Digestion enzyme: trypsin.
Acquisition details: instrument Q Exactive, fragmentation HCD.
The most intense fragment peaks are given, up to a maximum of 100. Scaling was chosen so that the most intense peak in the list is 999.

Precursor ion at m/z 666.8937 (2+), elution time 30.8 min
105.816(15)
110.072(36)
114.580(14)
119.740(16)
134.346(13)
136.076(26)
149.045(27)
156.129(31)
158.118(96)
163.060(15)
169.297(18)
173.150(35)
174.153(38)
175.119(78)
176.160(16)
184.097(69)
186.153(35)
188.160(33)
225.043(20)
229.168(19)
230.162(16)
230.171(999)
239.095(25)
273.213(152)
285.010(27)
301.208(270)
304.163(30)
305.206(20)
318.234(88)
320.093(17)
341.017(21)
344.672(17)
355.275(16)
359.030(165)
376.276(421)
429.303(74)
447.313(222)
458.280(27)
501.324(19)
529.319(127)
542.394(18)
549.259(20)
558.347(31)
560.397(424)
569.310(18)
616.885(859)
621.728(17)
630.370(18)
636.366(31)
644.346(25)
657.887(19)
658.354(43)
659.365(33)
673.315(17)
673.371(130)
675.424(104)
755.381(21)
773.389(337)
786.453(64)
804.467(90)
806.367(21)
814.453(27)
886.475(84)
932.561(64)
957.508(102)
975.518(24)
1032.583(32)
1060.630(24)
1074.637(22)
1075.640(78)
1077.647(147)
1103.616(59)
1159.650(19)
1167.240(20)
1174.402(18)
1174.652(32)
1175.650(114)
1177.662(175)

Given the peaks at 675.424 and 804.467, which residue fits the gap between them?
The difference is 129.043, which corresponds to glutamate (E), residue mass 129.043.

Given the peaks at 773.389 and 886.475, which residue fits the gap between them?
Observed 113.086, residue mass 113.084, matched to leucine or isoleucine (L/I).

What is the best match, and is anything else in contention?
{"[TMT6plex]-AK[Succinyl]EDLAK[TMT6plex]": 0.90}

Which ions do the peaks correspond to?
cleaved tag: 230.171
a_1: 273.213
b_1: 301.208
y_1: 376.276
y_2-H2O: 429.303
y_2: 447.313
a_2: 501.324
b_2: 529.319
y_3: 560.397
a_3: 630.370
prec-H2O(2+): 657.887
y_4: 675.424
b_4-H2O: 755.381
b_4: 773.389
y_5-H2O: 786.453
y_5: 804.467
b_5: 886.475
b_6: 957.508
y_6: 1032.583